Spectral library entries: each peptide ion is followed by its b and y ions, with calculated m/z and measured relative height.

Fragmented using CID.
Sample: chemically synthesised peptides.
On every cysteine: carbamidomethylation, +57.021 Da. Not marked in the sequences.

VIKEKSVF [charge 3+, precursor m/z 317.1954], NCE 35
166.086 = 423 [y1], 171.131 = 2 [b3++], 213.160 = 134 [b2], 235.652 = 12 [b4++], 265.155 = 3 [y2], 299.700 = 27 [b5++], 305.166 = 18 [y5++], 341.255 = 7 [b3], 343.216 = 20 [b6++], 352.187 = 6 [y3]
369.213 = 262 [y6++], 392.750 = 369 [b7++], 425.755 = 999 [y7++], 470.297 = 11 [b4], 480.282 = 10 [y4], 598.392 = 7 [b5], 609.324 = 15 [y5], 685.424 = 11 [b6], 737.419 = 1 [y6]

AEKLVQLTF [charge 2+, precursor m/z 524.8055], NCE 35
166.086 = 196 [y1], 201.087 = 63 [b2], 221.637 = 16 [b4++], 267.134 = 378 [y2], 271.171 = 1 [b5++], 329.182 = 94 [b3], 335.200 = 7 [b6++], 380.218 = 285 [y3], 391.742 = 43 [b7++], 424.766 = 67 [y7++]
442.266 = 966 [b4], 489.287 = 8 [y8++], 508.277 = 870 [y4], 541.334 = 999 [b5], 607.345 = 113 [y5], 669.393 = 593 [b6], 720.429 = 129 [y6], 782.477 = 596 [b7], 848.524 = 177 [y7], 883.525 = 597 [b8]
977.567 = 2 [y8]

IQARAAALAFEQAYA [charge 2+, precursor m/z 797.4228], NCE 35
242.150 = 7 [b2], 253.118 = 27 [y2], 313.187 = 7 [b3], 324.155 = 19 [y3], 398.245 = 12 [b8++], 433.764 = 19 [b9++], 452.214 = 55 [y4], 469.288 = 32 [b4], 507.298 = 12 [b10++], 540.325 = 38 [b5]
571.819 = 26 [b11++], 581.257 = 83 [y5], 611.362 = 110 [b6], 635.849 = 217 [b12++], 641.333 = 21 [y12++], 671.367 = 683 [b13++], 676.852 = 24 [y13++], 682.399 = 190 [b7], 728.325 = 185 [y6], 752.899 = 999 [b14++]
795.484 = 1 [b8], 799.362 = 1 [y7], 866.521 = 352 [b9], 912.446 = 67 [y8], 983.483 = 51 [y9], 1013.589 = 200 [b10], 1054.520 = 13 [y10], 1125.557 = 9 [y11], 1142.632 = 120 [b11], 1270.690 = 68 [b12]
1281.659 = 8 [y12], 1341.727 = 93 [b13], 1352.696 = 40 [y13]

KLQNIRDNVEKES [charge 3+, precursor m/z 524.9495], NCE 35
235.092 = 45 [y2], 242.186 = 25 [b2], 296.153 = 4 [y5++], 299.190 = 2 [b5++], 353.174 = 24 [y6++], 363.187 = 56 [y3], 370.245 = 20 [b3], 377.240 = 32 [b6++], 410.688 = 5 [y7++], 434.754 = 103 [b7++]
484.288 = 938 [b4], 492.230 = 106 [y4], 541.309 = 133 [b9++], 545.280 = 29 [y9++], 591.298 = 22 [y5], 597.372 = 209 [b5], 602.302 = 115 [y10++], 605.831 = 688 [b10++], 666.331 = 401 [y11++], 669.878 = 915 [b11++]
705.341 = 95 [y6], 722.873 = 999 [y12++], 734.399 = 90 [b12++], 753.473 = 7 [b6], 820.368 = 13 [y7], 868.500 = 12 [b7], 976.469 = 3 [y8], 1081.611 = 2 [b9], 1203.596 = 4 [y10], 1210.654 = 27 [b10]

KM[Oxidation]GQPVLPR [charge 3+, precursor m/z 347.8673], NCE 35
167.083 = 6 [b3++], 175.119 = 243 [y1], 193.132 = 36 [y3++], 231.112 = 18 [b4++], 272.172 = 145 [y2], 276.138 = 35 [b2], 279.639 = 90 [b5++], 291.192 = 368 [y5++], 329.173 = 746 [b6++], 355.221 = 13 [y6++]
383.732 = 20 [y7++], 385.256 = 999 [y3], 434.241 = 35 [b8++], 457.250 = 33 [y8++], 461.218 = 186 [b4], 484.324 = 40 [y4], 558.270 = 4 [b5], 581.377 = 38 [y5], 657.339 = 25 [b6], 709.436 = 3 [y6]
770.423 = 1 [b7]

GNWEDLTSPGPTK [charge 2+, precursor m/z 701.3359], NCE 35
248.160 = 7 [y2], 344.187 = 3 [y7++], 345.213 = 45 [y3], 358.151 = 82 [b3], 402.235 = 47 [y4], 458.243 = 6 [y9++], 487.194 = 237 [b4], 499.287 = 984 [y5], 586.320 = 979 [y6], 602.221 = 97 [b5]
615.804 = 346 [y11++], 672.825 = 26 [y12++], 687.367 = 634 [y7], 715.305 = 167 [b6], 800.451 = 313 [y8], 816.352 = 335 [b7], 903.384 = 239 [b8], 915.478 = 999 [y9], 1000.437 = 15 [b9], 1044.521 = 267 [y10]
1057.458 = 43 [b10], 1154.511 = 3 [b11], 1230.600 = 40 [y11], 1255.559 = 116 [b12]